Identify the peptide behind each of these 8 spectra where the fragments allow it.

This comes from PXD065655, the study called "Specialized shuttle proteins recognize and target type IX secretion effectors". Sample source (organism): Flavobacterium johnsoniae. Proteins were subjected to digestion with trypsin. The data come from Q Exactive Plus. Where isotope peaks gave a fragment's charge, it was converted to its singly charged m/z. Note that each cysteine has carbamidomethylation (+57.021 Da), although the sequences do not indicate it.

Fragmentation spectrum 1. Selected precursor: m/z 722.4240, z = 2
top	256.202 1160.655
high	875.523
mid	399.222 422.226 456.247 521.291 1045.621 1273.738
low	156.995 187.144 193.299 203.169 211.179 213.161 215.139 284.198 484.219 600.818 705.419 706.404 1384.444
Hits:
- VIADKELELSKAK, low, 55%
- none of these, low, 45%
Identified fragments: 213.161 b(2), 256.202 a(3), 284.198 b(3), 399.222 b(4), 1045.621 y(9), 1160.655 y(10)

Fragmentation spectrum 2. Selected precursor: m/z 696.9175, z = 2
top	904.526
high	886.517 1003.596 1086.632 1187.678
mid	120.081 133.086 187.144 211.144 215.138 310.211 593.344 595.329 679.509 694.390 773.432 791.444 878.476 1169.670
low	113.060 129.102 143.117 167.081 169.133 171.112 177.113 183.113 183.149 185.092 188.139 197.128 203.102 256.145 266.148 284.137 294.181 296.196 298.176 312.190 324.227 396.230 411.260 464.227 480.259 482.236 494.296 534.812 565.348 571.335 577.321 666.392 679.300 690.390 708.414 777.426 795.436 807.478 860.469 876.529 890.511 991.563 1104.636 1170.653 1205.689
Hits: none found

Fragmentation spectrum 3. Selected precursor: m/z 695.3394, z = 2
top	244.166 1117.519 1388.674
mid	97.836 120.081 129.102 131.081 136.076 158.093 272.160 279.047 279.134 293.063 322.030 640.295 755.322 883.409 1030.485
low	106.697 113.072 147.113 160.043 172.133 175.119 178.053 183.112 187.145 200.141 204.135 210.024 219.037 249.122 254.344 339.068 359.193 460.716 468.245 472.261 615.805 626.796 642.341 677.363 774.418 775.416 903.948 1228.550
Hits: unassigned

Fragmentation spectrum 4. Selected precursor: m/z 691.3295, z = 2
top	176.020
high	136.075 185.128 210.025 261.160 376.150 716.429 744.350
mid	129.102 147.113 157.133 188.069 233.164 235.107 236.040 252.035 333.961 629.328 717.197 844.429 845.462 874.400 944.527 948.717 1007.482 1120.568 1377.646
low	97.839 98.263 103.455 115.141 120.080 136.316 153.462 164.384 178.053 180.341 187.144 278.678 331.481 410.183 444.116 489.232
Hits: no reliable match

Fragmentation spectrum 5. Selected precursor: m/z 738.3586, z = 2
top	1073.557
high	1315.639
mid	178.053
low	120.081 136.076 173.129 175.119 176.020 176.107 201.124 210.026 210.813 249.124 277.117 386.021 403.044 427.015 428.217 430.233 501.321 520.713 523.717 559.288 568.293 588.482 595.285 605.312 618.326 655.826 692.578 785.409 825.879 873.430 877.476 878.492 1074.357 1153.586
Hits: not identified

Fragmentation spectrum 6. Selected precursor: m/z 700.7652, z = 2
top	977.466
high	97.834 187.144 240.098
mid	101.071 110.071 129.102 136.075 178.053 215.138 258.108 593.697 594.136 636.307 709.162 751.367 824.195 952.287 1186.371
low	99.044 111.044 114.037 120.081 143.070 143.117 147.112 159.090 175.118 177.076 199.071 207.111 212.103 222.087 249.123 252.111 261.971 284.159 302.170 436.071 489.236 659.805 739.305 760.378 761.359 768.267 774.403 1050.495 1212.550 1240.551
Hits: no peptide assigned

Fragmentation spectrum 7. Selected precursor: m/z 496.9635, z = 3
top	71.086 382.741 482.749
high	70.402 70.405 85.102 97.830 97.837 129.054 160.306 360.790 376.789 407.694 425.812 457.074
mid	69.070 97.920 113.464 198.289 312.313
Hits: no peptide assigned

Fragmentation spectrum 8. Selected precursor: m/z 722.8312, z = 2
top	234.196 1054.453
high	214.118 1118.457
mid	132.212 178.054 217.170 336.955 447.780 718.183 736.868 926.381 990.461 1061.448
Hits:
- GGVLGAM(ox)ETM(ox)YQR, high, 90%
Elemental formula: C59H97N17O21S2
Error: -0.5 ppm
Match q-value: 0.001
Order not shown by the fragments: G1-V3, A6-R13
Identified fragments: 214.118 b(3), 1061.448 y(8), 1118.457 y(9)